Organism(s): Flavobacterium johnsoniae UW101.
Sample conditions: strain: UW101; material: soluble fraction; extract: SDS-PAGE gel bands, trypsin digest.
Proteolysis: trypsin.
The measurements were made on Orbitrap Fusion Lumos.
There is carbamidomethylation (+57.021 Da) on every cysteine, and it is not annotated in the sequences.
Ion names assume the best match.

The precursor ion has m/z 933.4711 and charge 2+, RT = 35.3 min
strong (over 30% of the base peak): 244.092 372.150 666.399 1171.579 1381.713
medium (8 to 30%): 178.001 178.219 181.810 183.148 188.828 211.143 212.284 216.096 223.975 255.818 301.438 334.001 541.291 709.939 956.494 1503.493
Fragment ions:
mz,ion
666.399,y6
1171.579,y10
1381.713,y12
244.092,b2
372.150,b3
216.096,a2
183.148,LP-CO internal
211.143,LP internal
Candidates, best first:
  NEQLPIEFNDAHAALR[+28.0313] (0.35)
  something unlisted (0.65)
Precursor neutral mass: 1864.928 Da